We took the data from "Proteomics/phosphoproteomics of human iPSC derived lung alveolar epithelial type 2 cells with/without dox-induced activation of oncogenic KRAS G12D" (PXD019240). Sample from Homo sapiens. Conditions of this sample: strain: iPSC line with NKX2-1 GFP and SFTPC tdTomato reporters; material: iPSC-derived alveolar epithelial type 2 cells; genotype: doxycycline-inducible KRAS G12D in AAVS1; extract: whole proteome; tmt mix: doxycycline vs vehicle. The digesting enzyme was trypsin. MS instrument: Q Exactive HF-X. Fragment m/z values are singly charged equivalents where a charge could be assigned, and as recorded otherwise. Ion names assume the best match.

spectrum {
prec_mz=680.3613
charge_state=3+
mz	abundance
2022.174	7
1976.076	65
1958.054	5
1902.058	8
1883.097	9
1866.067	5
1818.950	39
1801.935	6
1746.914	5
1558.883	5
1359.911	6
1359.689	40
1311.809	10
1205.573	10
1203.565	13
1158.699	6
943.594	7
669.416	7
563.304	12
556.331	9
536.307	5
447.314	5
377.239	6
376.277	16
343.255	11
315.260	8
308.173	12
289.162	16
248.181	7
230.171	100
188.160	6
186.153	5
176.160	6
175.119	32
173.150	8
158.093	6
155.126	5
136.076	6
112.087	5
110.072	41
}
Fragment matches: 175.119 = y1; 289.162 = y2; 343.255 = b1; 158.093 = y1-NH3; 315.260 = a1; 112.087 = immonium R-NH3; 230.171 = tag ion
Best candidate: [+229.1629]-LQGEM[+15.9949]MK[+229.1629]LSEENR
Confidence: toss-up
Runners-up: [+229.1629]-LQGEMM[+15.9949]K[+229.1629]LSEENR, toss-up
The peaks do not settle the modification site.
Observed mass: 2038.062 Da